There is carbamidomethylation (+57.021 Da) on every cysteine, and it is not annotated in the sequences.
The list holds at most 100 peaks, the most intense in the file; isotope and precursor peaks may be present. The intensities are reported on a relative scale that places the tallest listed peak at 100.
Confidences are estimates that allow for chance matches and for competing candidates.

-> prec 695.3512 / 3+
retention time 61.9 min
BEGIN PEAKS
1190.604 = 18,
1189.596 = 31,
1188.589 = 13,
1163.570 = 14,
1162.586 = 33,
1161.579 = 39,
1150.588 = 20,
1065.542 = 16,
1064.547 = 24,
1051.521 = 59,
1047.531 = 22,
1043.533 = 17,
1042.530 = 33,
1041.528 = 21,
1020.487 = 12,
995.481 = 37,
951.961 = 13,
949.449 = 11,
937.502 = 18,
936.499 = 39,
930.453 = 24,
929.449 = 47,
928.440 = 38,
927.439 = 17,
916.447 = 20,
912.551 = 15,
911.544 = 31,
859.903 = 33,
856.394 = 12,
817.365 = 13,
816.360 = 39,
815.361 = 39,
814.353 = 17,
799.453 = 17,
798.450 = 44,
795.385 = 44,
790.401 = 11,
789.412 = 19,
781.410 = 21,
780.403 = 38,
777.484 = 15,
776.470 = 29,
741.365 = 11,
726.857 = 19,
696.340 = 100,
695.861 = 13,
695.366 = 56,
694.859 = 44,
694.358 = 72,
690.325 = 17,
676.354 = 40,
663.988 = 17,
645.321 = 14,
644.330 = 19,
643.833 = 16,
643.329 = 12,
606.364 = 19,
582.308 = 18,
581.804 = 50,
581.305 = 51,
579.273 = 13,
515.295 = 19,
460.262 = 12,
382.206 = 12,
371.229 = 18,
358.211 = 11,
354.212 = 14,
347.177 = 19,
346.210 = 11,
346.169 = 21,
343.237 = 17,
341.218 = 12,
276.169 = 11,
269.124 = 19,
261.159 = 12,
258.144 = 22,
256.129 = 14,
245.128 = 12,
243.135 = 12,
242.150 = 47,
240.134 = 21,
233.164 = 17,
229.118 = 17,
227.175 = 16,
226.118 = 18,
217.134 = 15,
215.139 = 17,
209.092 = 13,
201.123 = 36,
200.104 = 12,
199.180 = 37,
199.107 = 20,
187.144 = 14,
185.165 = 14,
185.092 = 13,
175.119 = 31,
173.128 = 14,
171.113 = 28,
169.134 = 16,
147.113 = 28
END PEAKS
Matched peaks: [(147.113, "y1 +K"), (346.210, "y3 +AQ"), (606.364, "y5 +FL"), (776.470, "y7 +GL"), (936.499, "y8 +C"), (1064.547, "y9 +Q"), (276.169, "b2 +FK"), (579.273, "b5 +ESS"), (789.412, "b7 +PL"), (949.449, "b8 +C"), (1020.487, "b9 +A"), (258.144, "y2-NH3"), (1047.531, "y9-NH3"), (937.502, "y8 iso1"), (1065.542, "y9 iso1")]
Proposed peptides:
- FKESSPLCAQCGLFLAQK, probability 90%
Modifications: only the fixed ones; Calculated monoisotopic mass: 2083.0231 Da; Precursor mass error: +4.2 ppm; Explained intensity: 12%; Cleavages seen: 10 of 17; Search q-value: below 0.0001; Protein: Importin N-terminal domain-containing protein (A0A7M7LQG1); Location: 43-60; Organism: Nasonia vitripennis; Neutral mass: 2083.032 Da

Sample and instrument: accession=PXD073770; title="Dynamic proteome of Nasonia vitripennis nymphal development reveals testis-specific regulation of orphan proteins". The origin of the sample is Nasonia vitripennis. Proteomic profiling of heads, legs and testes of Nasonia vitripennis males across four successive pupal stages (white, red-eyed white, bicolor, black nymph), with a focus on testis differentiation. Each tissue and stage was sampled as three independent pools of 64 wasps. Cleaved with trypsin. Spectra were acquired on Q Exactive HF.